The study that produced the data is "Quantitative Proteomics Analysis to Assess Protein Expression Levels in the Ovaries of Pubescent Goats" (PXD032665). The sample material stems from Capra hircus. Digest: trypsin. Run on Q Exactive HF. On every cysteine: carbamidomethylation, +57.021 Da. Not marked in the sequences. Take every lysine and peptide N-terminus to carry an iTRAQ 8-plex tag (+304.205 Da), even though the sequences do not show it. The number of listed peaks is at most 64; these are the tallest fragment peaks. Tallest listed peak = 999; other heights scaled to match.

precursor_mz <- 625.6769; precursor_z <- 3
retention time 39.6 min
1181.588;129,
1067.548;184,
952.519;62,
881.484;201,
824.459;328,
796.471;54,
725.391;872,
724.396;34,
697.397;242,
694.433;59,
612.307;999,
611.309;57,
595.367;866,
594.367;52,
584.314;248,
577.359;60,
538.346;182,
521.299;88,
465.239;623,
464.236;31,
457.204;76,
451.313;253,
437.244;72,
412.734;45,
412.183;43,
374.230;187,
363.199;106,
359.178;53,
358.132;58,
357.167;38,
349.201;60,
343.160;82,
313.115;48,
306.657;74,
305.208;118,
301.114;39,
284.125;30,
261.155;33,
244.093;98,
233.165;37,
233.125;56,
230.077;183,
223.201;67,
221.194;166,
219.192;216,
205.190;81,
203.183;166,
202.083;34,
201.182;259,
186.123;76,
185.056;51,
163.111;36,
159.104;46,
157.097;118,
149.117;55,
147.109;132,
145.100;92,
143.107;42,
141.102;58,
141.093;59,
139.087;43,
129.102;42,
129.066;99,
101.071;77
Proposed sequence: CFIVGADNVGSK
Certainty: confident
Lower-ranked matches: nothing close
Theoretical neutral mass: 1874.0181 Da
Cleavages seen: 11 of 11
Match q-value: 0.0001
From protein: Large ribosomal subunit protein uL10 (RPLP0, A0A8C2RIA3)
Species: Capra hircus
Precursor neutral mass: 1874.009 Da
Residues the ladder does not order: none
Fragment annotation: 451.313 is y1, 538.346 is y2, 595.367 is y3, 694.433 is y4, 465.239 is b1, 612.307 is b2, 725.391 is b3, 824.459 is b4, 881.484 is b5, 952.519 is b6, 1067.548 is b7, 1181.588 is b8, 577.359 is y3-H2O, 437.244 is a1, 584.314 is a2, 697.397 is a3, 101.071 is GA-CO internal, 129.066 is GA internal, 129.102 is VG-CO internal, 157.097 is VG internal, 202.083 is DN-CO internal, 230.077 is DN internal, 244.093 is GAD internal, 301.114 is ADN internal, 343.160 is VGAD internal, 358.132 is GADN internal, 305.208 is cleaved tag